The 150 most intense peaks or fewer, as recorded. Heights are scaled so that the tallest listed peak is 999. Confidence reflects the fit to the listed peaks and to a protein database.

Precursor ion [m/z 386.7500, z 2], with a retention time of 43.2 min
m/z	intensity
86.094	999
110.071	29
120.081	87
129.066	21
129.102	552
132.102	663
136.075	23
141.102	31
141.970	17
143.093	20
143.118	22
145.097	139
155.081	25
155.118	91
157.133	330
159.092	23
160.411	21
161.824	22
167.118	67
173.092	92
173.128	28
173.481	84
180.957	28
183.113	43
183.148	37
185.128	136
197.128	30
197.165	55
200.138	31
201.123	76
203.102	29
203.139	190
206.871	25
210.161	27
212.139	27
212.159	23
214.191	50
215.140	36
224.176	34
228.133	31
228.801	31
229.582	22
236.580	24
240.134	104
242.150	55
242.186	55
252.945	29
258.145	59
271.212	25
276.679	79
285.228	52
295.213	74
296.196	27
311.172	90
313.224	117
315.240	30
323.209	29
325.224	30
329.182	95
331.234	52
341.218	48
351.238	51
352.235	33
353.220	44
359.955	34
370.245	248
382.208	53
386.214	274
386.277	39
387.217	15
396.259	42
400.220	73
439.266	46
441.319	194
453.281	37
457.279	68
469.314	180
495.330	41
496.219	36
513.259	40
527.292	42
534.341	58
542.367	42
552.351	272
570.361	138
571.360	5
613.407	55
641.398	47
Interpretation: KLAGVTAL [likely, 65%]; KIQSIAL [unlikely, 35%]
Precursor neutral mass: 771.485 Da
Annotated peaks (best match):
86.094 → imm. L/I
129.066 → internal AG
132.102 → y1+
145.097 → internal TA-CO
155.081 → internal TA-H2O
173.092 → internal TA
173.128 → internal VT-CO
183.113 → internal VT-H2O
185.128 → y2-H2O+
201.123 → internal VT
203.139 → y2+
214.191 → a2+
224.176 → b2-H2O+
228.133 → internal AGV
240.134 → internal GVT-H2O
242.150 → internal LAG
242.186 → b2+
258.145 → internal GVT
276.679 → b6-H2O++
285.228 → a3+
295.213 → b3-H2O+
296.196 → b3-NH3+
313.224 → b3+
329.182 → internal AGVT
341.218 → internal LAGV
352.235 → b4-H2O+
353.220 → b4-NH3+
370.245 → b4+
441.319 → a5+
469.314 → b5+
542.367 → a6+
552.351 → b6-H2O+
570.361 → b6+
571.360 → b6+ isotope
613.407 → a7+
641.398 → b7+

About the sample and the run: Sampled organism(s): Homo sapiens. Sample details: run type: fraction series; strain: SK-N-MC expressing HLA-A*02:01; material: cells; health: Ewing sarcoma; treatment: untreated; extract: HLA class I peptides (bb7.2 immunoprecipitation); fraction: 7. Sample preparation did not include digestion with a protease. Instrument | Orbitrap Fusion.